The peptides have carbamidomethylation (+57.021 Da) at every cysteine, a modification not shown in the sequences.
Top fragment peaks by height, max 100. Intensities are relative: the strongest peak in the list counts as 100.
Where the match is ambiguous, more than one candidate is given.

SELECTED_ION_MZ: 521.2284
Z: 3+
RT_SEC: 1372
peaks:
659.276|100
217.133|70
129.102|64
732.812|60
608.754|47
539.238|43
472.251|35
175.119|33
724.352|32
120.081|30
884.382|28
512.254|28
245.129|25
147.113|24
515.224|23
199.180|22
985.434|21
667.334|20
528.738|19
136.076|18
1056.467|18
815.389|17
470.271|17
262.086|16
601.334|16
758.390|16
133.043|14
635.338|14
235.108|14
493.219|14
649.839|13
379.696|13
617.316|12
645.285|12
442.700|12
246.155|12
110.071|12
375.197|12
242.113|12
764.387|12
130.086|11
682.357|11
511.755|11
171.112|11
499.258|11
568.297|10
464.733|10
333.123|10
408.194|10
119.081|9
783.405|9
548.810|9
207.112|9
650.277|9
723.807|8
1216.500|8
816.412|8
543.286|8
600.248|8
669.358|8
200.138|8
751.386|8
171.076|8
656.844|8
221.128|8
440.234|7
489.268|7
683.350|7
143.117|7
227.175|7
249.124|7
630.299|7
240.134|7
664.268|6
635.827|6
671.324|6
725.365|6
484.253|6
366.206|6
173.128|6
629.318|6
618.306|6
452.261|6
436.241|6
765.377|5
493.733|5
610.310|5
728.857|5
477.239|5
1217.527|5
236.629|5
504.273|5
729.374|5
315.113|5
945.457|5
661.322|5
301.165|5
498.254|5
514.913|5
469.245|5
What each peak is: 175.12 y1, 539.24 y4, 667.33 y5, 724.35 y6, 884.38 y7, 442.70 y7²⁺, 985.43 y8, 493.22 y8²⁺, 1056.47 y9, 528.74 y9²⁺, 1216.50 y10, 608.75 y10²⁺, 659.28 y11²⁺, 732.81 y12²⁺, 245.13 b2, 650.28 y11-H2O²⁺, 723.81 y12-H2O²⁺, 217.13 a2, 515.22 precursor-H2O³⁺, 221.13 int FT-CO, 249.12 int FT, 262.09 int TC, 315.11 int TCA-H2O, 333.12 int TCA, 120.08 F immonium, 133.04 C(cam) immonium
Possible peptides:
1. PFTCATCGKGFCR (prob. 99%)
Monoisotopic mass: 1560.6636 Da; Precursor mass error: -0.1 ppm; Residues whose order the peaks leave open: G10-C12

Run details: Recorded for this sample: run type: standard. Fragmentation was carried out by HCD. No biological sample was used; the peptides were synthesised.